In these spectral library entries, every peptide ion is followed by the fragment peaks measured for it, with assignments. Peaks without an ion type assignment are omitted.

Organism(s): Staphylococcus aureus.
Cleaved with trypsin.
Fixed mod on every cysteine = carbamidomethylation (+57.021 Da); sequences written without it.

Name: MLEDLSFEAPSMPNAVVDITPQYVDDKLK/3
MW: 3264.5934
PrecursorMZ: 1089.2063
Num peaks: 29
245.133 30 b2
283.142 22 int. PNA
358.163 35 int. LED
374.175 18 b3
382.209 21 int. PNAV
388.293 14 y3
481.280 15 int. PNAVV
489.203 55 b4
503.322 15 y4
553.298 22 y9^2
596.305 19 int. PNAVVD
598.267 18 int. PSMPNA
602.289 13 b5
618.349 17 y5
689.316 13 b6
880.482 14 y7
958.022 45 y17^2
1105.595 100 y9
1115.575 62 y20^2
1151.101 39 y21^2
1206.638 60 y10
1215.618 13 y22^2
1319.714 24 y11
1332.680 14 y24^2
1380.685 29 y25-NH3^2
1434.754 64 y12
1533.812 62 y13
1632.896 22 y14
1915.045 52 y17
Confidence: 99%

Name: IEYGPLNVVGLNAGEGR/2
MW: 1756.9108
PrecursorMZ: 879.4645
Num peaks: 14
136.076 17 immonium Y
175.119 13 y1
215.139 15 a2
243.133 29 b2
325.185 15 int. PLN
648.359 13 y13^2
773.390 96 y8
872.456 100 y9
971.528 29 y10
1085.571 47 y11
1155.628 14 b11
1295.703 33 y13
1352.729 25 y14
1583.802 14 b16
Confidence: 99%